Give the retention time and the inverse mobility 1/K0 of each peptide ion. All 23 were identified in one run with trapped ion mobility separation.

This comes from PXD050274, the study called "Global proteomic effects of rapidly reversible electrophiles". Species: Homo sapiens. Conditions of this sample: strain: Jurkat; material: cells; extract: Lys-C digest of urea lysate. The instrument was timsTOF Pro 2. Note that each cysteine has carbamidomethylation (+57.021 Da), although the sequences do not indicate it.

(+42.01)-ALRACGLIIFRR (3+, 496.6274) RT 37.4 min; 1/K0 = 0.803
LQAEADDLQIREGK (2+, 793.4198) RT 23.8 min; 1/K0 = 1.067
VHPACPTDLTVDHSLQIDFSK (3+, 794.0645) RT 33.1 min; 1/K0 = 0.939
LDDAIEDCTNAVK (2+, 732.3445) RT 25.3 min; 1/K0 = 0.995
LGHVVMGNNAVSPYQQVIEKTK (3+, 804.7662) RT 29.3 min; 1/K0 = 1.031
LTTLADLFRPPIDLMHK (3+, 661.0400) RT 45.7 min; 1/K0 = 0.886
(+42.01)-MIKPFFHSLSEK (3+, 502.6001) RT 37.4 min; 1/K0 = 0.820
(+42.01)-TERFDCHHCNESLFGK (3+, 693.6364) RT 25.9 min; 1/K0 = 0.890
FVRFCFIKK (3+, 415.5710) RT 27.9 min; 1/K0 = 0.713
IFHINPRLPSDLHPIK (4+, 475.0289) RT 30.9 min; 1/K0 = 0.829
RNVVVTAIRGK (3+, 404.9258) RT 18.5 min; 1/K0 = 0.743
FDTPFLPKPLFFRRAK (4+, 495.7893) RT 36.6 min; 1/K0 = 0.848
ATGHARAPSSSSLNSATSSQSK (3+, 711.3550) RT 14.6 min; 1/K0 = 0.887
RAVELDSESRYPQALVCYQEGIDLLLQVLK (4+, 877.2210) RT 55.7 min; 1/K0 = 1.086
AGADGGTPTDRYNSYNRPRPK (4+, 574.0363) RT 16.5 min; 1/K0 = 0.818
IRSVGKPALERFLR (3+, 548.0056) RT 26.1 min; 1/K0 = 0.889
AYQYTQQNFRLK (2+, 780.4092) RT 25.7 min; 1/K0 = 1.054
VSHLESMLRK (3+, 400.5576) RT 20.9 min; 1/K0 = 0.725
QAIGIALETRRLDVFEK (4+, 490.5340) RT 34.9 min; 1/K0 = 0.810
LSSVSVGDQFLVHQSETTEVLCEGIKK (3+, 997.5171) RT 35.9 min; 1/K0 = 1.199
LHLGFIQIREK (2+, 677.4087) RT 31.4 min; 1/K0 = 1.024
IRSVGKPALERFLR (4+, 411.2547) RT 26.1 min; 1/K0 = 0.778
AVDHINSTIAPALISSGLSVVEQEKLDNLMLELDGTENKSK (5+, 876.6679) RT 48.2 min; 1/K0 = 1.117